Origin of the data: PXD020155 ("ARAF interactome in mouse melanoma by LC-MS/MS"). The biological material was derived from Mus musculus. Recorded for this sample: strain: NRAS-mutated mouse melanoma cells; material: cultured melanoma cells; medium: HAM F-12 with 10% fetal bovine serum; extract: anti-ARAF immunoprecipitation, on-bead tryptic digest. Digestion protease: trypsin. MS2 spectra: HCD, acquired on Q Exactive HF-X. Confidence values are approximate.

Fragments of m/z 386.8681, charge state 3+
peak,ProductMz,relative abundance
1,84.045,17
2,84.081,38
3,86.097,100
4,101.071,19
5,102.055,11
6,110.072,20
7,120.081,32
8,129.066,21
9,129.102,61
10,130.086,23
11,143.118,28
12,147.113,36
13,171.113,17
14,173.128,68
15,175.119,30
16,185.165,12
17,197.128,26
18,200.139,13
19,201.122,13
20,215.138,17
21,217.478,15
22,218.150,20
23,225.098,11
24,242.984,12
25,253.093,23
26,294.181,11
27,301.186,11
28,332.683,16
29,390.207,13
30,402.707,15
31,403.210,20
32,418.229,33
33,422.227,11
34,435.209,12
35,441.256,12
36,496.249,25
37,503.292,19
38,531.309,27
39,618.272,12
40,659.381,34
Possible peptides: {"SLDHQGINFK": "more likely than not", "SLDHQAVNFK": "less likely"}
More than one sequence is compatible with the scan.
Fragment matches, assuming the first:
147.113 → y1 +K
294.181 → y2 +F
422.227 → y7^2+
201.122 → b2 +SL
129.102 → y1-H2O
130.086 → y1-NH3
173.128 → a2
84.045 → imm. Q-NH3
84.081 → imm. K-NH3
86.097 → imm. L/I
101.071 → imm. Q
110.072 → imm. H
120.081 → imm. F